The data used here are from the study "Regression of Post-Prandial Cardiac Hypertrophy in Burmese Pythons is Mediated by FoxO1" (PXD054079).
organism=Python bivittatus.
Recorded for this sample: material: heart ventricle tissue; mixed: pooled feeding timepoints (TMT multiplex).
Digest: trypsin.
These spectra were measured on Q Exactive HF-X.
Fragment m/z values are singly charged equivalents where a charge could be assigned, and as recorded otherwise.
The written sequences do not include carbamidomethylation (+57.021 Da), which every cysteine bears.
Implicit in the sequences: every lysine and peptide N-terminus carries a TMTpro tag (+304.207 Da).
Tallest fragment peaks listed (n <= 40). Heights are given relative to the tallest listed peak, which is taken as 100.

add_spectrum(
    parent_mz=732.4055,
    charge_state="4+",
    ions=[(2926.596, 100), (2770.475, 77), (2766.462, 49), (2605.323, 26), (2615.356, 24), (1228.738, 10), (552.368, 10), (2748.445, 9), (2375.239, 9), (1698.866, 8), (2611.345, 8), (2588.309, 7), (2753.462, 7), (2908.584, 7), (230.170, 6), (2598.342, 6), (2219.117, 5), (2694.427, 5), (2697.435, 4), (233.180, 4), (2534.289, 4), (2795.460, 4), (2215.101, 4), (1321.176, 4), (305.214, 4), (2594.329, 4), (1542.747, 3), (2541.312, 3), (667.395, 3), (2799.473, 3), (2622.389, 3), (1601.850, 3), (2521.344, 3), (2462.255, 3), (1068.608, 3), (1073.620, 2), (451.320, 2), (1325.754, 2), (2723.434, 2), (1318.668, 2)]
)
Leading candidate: TTQKEEEEDKEDTK, probability 90%
Mass error: +0.1 ppm | Protein: ATP-binding cassette sub-family F member 1 (ABCF1, A0A9F2R8D3) | Species: Python bivittatus | Neutral mass: 2925.593 Da
Identified fragments: y1 (451.320); y2 (552.368); y3 (667.395); y5 (1228.738); y8 (1601.850); y13 (2521.344); b6 (1325.754); b9 (1698.866); b12 (2375.239); parent (2926.596); whole tag (305.214)